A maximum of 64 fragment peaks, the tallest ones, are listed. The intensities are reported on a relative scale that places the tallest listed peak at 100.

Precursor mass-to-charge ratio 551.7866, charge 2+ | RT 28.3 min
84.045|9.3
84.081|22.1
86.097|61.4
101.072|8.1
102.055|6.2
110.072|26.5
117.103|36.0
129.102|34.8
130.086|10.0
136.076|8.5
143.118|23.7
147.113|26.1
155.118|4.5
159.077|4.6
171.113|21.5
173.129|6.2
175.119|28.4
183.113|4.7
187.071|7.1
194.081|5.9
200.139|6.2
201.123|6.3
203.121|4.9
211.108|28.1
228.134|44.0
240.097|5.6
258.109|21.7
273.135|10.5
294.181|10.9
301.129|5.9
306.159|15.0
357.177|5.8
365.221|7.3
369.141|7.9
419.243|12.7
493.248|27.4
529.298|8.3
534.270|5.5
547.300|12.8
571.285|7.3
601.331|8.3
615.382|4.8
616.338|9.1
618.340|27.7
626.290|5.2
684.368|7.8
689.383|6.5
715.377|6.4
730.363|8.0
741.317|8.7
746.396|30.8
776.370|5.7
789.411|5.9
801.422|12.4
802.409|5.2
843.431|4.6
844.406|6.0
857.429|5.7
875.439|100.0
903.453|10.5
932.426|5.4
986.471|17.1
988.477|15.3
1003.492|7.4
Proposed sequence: VQEQAQIMR
Estimated probability: 99%
Mods: none
Formula: C45H79N15O15S
Calculated monoisotopic mass: 1101.5601 Da
Explained intensity: 52%
Order not fixed by the main ion series: none
Peak identities:
875.439 y7
86.097 immonium L/I
228.134 b2
746.396 y6
175.119 y1
211.108 b2-NH3
618.340 y5
493.248 y8-H2O++
258.109 internal-QE
986.471 y8-NH3
306.159 y2
547.300 y4
419.243 y3
84.045 immonium E-H2O
101.072 immonium Q
1003.492 y8
102.055 immonium E
200.139 a2
357.177 b3
857.429 y7-H2O
240.097 internal-QE-H2O

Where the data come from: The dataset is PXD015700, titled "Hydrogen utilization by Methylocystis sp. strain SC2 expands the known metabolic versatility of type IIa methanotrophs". The sample comes from Methylocystis hydrogenophila. Experimental condition: strain: SC2; material: cells. Enzymatic digestion was performed using trypsin. Which instrument? Q Exactive.